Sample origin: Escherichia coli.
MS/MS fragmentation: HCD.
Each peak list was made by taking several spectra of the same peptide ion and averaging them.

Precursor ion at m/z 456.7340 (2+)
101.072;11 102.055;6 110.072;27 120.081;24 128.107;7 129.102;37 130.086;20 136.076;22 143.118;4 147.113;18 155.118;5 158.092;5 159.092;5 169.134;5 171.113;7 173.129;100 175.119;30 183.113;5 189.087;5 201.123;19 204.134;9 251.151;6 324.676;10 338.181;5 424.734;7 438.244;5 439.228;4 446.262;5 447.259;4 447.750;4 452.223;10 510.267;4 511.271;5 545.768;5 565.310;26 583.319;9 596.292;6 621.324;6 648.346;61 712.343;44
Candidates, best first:
* TVM(ox)INYR (confidence 50%)
* TVM(ox)LNYR (confidence 50%)
Fragment assignments (top candidate): a2 (173.129) | y5-CH4SO (648.346) | y5 (712.343) | y1 (175.119) | y4 (565.310) | immonium Y (136.076) | b2 (201.123) | y3 (452.223) | parent-CH4SO²⁺ (424.734) | y1-NH3 (158.092) | b2-H2O (183.113) | y2 (338.181)